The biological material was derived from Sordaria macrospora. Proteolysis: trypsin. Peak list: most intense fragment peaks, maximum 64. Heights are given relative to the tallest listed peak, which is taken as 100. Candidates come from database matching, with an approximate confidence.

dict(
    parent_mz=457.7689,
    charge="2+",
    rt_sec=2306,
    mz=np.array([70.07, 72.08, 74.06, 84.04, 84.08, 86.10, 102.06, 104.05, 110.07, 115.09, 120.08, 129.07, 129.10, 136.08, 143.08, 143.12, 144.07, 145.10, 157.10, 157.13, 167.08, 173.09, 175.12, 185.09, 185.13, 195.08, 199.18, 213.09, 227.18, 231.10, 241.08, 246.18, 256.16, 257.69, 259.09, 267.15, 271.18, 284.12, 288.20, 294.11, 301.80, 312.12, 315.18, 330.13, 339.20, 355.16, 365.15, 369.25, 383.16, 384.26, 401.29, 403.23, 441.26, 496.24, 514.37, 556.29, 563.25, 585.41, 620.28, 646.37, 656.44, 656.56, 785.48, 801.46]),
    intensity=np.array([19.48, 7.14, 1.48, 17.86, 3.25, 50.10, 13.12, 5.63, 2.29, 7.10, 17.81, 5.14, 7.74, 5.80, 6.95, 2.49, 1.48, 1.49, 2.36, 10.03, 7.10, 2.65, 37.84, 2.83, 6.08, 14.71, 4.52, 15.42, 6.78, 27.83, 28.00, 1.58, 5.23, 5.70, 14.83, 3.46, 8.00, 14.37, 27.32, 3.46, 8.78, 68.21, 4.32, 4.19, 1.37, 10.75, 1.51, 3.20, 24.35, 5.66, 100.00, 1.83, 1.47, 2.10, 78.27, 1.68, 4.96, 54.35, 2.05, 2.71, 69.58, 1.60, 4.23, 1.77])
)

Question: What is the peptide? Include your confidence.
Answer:
1) EEAAILLR [0.99]

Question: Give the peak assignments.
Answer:
84.04  imm. E-H2O
86.10  imm. L/I
102.06  a1
115.09  internal AA-CO
143.08  internal AA
157.13  internal AI-CO
175.12  y1
185.13  internal AI
199.18  internal IL-CO
227.18  internal IL
231.10  a2
241.08  b2-H2O
256.16  internal AAI
257.69  y4(2+)
259.09  b2
271.18  y2-NH3
288.20  y2
312.12  b3-H2O
330.13  b3
369.25  internal AAIL
383.16  b4-H2O
384.26  y3-NH3
401.29  y3
496.24  b5-H2O
514.37  y4
585.41  y5
656.44  y6
785.48  y7

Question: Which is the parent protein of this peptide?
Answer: RBR-type E3 ubiquitin transferase (SMACR_05909, A0A8S8ZU33), residues 89 to 96.

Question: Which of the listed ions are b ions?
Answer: b2 and b3.

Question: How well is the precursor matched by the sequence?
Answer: Using the theoretical m/z of 457.7689, one obtains an error of 0.0 ppm.

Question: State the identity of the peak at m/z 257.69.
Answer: m/z 257.69 is assigned as y4(2+), that is, the last 4 residues (ILLR), charge 2+.